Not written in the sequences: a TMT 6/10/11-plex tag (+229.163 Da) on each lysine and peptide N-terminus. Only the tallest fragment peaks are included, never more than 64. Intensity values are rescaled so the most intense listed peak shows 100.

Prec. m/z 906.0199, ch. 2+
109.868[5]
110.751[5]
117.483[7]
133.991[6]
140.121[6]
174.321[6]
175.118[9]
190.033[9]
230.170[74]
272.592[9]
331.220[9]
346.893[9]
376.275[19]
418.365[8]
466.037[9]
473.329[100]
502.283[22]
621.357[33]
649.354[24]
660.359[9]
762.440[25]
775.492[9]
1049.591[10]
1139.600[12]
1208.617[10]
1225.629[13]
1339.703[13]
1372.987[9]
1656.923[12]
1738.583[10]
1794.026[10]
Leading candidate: TGNFISTSTSLPK
Probability: 99%
Formula: C75[13C]8H137N17[15N]2O25
Error: +0.6 ppm
Bonds covered: 7 of 12
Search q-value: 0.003
Protein: U3 small nucleolar RNA-associated protein 18 homolog (UTP18, A0A8C0TZB6)
Residues: 220-232
Taxon: Canis lupus
Observed mass: 1810.025 Da
Order not shown by the fragments: G2-N3, S6-S10
Explained peaks: tag ion (230.170) | b(1) (331.220) | y(1) (376.275) | y(2) (473.329) | b(3) (502.283) | a(4) (621.357) | b(4) (649.354) | b(5) (762.440) | y(8) (1049.591) | b(10)-NH3 (1208.617) | b(10) (1225.629)

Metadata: Sample organism: Canis lupus familiaris. Conditions of this sample: strain: MDCK-II. The digesting enzyme was trypsin. Spectra were acquired on Orbitrap Fusion Lumos.